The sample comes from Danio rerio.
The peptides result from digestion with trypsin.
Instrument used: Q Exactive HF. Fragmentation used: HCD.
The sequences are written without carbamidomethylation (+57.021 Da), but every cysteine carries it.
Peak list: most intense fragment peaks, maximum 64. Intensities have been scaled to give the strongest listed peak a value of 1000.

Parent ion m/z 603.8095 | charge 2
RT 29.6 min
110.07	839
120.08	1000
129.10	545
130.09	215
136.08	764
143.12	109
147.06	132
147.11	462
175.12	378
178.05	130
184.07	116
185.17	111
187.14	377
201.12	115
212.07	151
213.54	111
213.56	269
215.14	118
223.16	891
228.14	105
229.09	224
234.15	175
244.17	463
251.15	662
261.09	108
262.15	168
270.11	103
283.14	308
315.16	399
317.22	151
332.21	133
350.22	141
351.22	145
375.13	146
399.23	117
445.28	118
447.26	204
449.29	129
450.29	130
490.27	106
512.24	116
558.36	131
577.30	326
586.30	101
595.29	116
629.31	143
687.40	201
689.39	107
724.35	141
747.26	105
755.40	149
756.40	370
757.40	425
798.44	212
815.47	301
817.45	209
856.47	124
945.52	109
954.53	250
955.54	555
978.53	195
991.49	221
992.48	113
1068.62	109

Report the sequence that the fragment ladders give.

The precursor sits at m/z 603.8095 with charge 2+, so the neutral mass is 1205.604 Da.

y ions: C-terminus first, starting mass water plus a proton (19.018):
y1 147.11: +128.09 = K
y3 317.22: +170.11 = tentatively A + V, or G + L/I, order unknown
y4 445.28: +128.06 = Q
y5 558.36: +113.08 = L/I
y6 687.40: +129.04 = E
y7 815.47: +128.07 = Q
y8 978.53: +163.06 = Y
Mass difference, last y ion to MH+: 228.08 = tentatively M + P, or N + N, order unknown

These singly charged ions give only part of the sequence: <228.08>YQELQ<170.11>K. L = Leu or Ile.

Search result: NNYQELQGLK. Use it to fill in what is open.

NN weighs 228.086, for the gap of 228.08.
GL weighs 170.106, for the gap of 170.11.
Peptide mass: 1205.604 Da (calculated).

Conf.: confident
Peaks accounted for: 147.11 is y1 | 317.22 is y3 | 445.28 is y4 | 558.36 is y5 | 687.40 is y6 | 815.47 is y7 | 978.53 is y8 | 229.09 is b2 | 129.10 is y1-H2O | 130.09 is y1-NH3 | 798.44 is y7-NH3 | 399.23 is y7-H2O++ | 212.07 is b2-NH3 | 375.13 is b3-NH3 | 595.29 is parent-NH3++ | 136.08 is immonium Y